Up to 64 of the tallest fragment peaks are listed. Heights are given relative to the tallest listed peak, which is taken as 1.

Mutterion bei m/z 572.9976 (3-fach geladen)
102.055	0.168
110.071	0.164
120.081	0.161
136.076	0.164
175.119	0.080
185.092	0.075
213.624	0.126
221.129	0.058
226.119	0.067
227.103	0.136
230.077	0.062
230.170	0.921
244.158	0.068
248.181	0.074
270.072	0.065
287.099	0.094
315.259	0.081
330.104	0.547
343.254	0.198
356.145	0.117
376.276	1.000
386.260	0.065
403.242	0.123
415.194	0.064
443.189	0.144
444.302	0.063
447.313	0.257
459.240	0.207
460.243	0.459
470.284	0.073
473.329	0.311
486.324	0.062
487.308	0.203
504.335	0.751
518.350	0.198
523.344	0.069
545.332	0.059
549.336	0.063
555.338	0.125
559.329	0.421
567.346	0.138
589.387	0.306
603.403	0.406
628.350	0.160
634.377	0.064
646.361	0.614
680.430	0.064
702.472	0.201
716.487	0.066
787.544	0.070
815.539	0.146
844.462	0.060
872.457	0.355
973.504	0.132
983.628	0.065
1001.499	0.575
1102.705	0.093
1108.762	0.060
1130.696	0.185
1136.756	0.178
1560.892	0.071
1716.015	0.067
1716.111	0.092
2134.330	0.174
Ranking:
#1 [+229.1629]-ITDSPEEIVQK[+229.1629], confident
PTMs: a TMT 6/10/11-plex tag on the N-terminus and a TMT 6/10/11-plex tag on K11; Error: -0.1 ppm; Share of listed intensity explained: 51%; Cleavages seen: 9 of 10; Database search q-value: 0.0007; Observed mass: 1715.971 Da; Order taken from the database: P5-E6
Peak identities: 102.055 is imm(E), 230.170 is whole tag, 244.158 is y2-NH3++, 315.259 is a1, 343.254 is b1, 356.145 is internal-PEE, 376.276 is y1, 444.302 is b2, 486.324 is y2-H2O, 487.308 is y2-NH3, 504.335 is y2, 559.329 is b3, 603.403 is y3, 628.350 is b4-H2O, 646.361 is b4, 716.487 is y4, 844.462 is a6, 872.457 is b6, 973.504 is a7, 1001.499 is b7

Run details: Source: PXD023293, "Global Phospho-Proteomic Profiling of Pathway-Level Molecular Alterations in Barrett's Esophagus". Material from Homo sapiens was analysed. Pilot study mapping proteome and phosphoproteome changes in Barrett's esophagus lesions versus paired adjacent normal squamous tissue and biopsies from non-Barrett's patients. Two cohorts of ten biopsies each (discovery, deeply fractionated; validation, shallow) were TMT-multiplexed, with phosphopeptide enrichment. The sample: material: esophageal biopsy; multiplexed: Barrett's esophagus, paired adjacent normal and non-Barrett's control biopsies. Digestion enzyme: trypsin. The spectra were recorded on Q Exactive HF-X. Fragments with a clear isotope pattern were recalculated as singly charged ions.